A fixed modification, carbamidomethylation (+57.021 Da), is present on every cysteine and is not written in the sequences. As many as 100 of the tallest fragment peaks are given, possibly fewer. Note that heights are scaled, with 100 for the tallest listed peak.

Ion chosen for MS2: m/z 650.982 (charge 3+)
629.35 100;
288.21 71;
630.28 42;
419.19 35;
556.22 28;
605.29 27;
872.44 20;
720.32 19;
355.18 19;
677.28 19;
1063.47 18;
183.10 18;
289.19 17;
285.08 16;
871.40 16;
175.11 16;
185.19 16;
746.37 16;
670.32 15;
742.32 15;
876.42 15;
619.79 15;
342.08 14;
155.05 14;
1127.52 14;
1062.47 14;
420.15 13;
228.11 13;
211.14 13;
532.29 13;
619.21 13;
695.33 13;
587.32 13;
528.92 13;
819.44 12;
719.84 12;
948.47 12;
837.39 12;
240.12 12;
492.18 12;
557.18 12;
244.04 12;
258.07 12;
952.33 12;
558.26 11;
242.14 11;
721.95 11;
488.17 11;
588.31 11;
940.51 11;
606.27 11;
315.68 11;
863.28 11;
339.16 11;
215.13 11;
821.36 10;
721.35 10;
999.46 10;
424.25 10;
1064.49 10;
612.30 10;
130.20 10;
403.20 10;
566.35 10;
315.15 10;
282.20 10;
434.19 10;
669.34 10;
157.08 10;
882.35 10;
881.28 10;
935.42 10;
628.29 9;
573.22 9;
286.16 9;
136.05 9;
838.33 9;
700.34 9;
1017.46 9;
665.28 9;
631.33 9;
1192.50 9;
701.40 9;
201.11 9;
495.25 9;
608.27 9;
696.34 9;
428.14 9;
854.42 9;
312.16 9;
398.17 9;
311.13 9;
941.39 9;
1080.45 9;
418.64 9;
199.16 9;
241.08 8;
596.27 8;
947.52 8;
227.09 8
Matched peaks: 175.11 y1 +R | 288.21 y2 +I | 403.20 y3 +D | 532.29 y4 +E | 629.35 y5 +P | 742.32 y6 +I | 871.40 y7 +E | 999.46 y8 +Q | 695.33 b6 | 881.28 b7 +W | 952.33 b8 +A | 1080.45 b9 +Q | 605.29 b10++ +E | 157.08 y1-H2O | 612.30 y5-NH3 | 854.42 y7-NH3 | 312.16 b3-H2O | 1062.47 b9-H2O | 215.13 a2 | 630.28 y5 13C
Proposed sequence: ELSNHNWAQEIPEDIR
Assignment confidence: 99%
Could also be: none in contention
Modifications: none
Intensity explained: 31%
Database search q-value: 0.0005
Species: Trichodesmium erythraeum
Order taken from the database: E1-N6

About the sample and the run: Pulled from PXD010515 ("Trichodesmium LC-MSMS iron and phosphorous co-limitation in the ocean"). The sample originates from Trichodesmium erythraeum IMS101. Sample conditions: strain: IMS101. Enzymatic digestion was performed using trypsin. For these measurements the instrument was Orbitrap Fusion. Fragment masses are of low resolution, good to about 0.5 m/z.